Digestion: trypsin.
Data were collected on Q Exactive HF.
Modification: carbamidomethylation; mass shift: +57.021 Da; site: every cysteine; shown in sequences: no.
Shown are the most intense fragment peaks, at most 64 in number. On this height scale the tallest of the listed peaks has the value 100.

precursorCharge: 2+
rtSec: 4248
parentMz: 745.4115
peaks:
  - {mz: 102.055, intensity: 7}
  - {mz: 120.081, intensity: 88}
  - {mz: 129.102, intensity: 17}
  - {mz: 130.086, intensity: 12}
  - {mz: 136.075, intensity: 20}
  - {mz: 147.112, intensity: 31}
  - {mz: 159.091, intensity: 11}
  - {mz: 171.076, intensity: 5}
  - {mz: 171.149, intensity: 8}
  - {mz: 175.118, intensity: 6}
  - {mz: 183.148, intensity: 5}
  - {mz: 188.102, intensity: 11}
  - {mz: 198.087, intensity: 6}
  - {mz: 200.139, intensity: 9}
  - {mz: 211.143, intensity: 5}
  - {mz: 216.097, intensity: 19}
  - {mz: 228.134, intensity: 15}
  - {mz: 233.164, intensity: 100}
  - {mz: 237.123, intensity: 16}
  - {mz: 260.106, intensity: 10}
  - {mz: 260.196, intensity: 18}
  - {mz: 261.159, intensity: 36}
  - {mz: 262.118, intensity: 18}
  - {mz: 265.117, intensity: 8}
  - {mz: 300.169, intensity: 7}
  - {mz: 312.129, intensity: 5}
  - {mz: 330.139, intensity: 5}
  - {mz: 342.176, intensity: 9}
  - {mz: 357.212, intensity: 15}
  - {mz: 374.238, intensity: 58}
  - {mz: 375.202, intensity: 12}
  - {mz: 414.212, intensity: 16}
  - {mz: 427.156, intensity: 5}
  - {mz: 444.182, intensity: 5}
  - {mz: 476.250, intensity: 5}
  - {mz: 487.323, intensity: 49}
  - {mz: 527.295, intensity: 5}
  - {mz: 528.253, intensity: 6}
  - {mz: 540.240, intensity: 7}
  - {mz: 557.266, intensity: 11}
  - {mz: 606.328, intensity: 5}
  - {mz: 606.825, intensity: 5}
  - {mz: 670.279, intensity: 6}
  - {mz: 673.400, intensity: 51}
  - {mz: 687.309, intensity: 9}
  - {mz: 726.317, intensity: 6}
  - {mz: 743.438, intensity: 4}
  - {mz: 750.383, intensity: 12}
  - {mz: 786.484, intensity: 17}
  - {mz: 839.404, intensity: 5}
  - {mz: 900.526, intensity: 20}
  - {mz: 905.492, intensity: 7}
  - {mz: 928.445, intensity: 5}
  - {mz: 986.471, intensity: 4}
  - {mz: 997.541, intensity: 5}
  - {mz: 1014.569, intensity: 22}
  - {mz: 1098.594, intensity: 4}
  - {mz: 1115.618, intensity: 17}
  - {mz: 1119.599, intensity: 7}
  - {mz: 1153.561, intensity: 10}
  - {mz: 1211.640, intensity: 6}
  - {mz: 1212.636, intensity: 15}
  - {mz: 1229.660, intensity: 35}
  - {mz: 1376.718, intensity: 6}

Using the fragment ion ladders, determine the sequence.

Given a precursor m/z of 745.4115 and a charge of 2+, the neutral mass equals 1488.808 Da.

y series, read from the C-terminus, beginning at water plus a proton (19.018):
y1 147.112: +128.094 = K
y2 260.196: +113.084 = L/I
y3 374.238: +114.042 = N
y4 487.323: +113.085 = L/I
y5 673.400: +186.077 = W
y6 786.484: +113.084 = L/I
y7 900.526: +114.042 = N
y8 1014.569: +114.043 = N
y9 1115.618: +101.049 = T
y10 1229.660: +114.042 = N
y11 1376.718: +147.058 = F
The last y ion falls 113.10 short of MH+, which corresponds to L/I

b ladder, starting at 1.007 for a proton, read from the N-terminus:
b2 261.159: +260.152 = a gap that fits F + L/I (order open)
b3 375.202: +114.043 = N
b4 476.250: +101.048 = T

Record: peptide IFNTNNLWINLK, matched; mass 1488.809 Da, calculated. The ladders do not distinguish L from I.

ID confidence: firm
Fragment assignments:
- 233.16: a2
- 120.08: immonium F
- 374.24: y3
- 673.40: y5
- 487.32: y4
- 261.16: b2
- 1229.66: y10
- 147.11: y1
- 1014.57: y8
- 900.53: y7
- 216.10: int(NT)
- 260.20: y2
- 262.12: int(FN)
- 129.10: y1-H2O
- 1115.62: y9
- 786.48: y6
- 414.21: int(NLW)
- 357.21: y3-NH3
- 228.13: int(NL)
- 375.20: b3
- 130.09: y1-NH3
- 188.10: int(NT-CO)
- 159.09: immonium W
- 200.14: int(NL-CO)
- 342.18: int(NNL)
- 687.31: b6-NH3
- 300.17: int(LW)
- 198.09: int(NT-H2O)
- 1376.72: y11
- 528.25: int(NNLW)
- 1211.64: y10-H2O
- 997.54: y8-NH3
- 330.14: int(NTN)
- 606.83: y10-NH3^2+
- 444.18: int(NTNN)
- 312.13: int(NTN-H2O)
- 606.33: y10-H2O^2+
- 527.30: int(NLWI)
- 476.25: b4
- 986.47: b8-NH3